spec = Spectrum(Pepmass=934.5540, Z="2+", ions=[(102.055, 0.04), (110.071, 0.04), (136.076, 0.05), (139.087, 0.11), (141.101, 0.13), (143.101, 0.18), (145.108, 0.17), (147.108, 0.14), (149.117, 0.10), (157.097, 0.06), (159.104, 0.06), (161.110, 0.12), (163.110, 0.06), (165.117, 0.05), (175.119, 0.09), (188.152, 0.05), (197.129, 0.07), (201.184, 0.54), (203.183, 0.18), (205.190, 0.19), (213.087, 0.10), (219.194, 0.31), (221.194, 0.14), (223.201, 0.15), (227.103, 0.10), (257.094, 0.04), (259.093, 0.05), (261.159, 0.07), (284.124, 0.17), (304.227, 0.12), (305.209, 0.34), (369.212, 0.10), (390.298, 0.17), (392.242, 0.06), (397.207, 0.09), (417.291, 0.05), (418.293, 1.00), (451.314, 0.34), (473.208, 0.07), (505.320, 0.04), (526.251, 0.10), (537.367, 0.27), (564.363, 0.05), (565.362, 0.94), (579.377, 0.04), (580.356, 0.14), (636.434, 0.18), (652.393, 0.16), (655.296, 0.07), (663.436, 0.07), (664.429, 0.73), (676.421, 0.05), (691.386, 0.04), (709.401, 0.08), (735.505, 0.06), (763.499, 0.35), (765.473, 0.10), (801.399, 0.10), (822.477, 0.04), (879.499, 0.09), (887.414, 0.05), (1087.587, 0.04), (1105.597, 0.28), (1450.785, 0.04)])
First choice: (+304.21)-LFVVPEGLEEK(+304.21)
Match probability: 0.99
Formula: C73[13C]14H142N18[15N]2O24
Theoretical neutral mass: 1867.0916 Da
Mass error: +1.0 ppm
Backbone bonds with an ion: 9 of 10
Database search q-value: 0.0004
Residues whose order the peaks leave open: P5-E6
Peak labels: 102.055 = imm(E), 197.129 = internal VP, 227.103 = internal PE, 284.124 = internal PEG, 305.209 = cleaved tag, 390.298 = a1, 397.207 = internal PEGL, 418.293 = b1, 451.314 = y1, 537.367 = a2, 565.362 = b2, 580.356 = y2, 636.434 = a3, 664.429 = b3, 691.386 = y3-H2O, 709.401 = y3, 735.505 = a4, 763.499 = b4, 822.477 = y4, 879.499 = y5, 1087.587 = y7-H2O, 1105.597 = y7, 1450.785 = y10

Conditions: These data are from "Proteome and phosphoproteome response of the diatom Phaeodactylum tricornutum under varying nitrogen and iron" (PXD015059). The sample originates from Phaeodactylum tricornutum. Experimental condition: material: cells. Peptides were generated by digestion with trypsin. MS/MS acquired on LTQ Orbitrap Velos.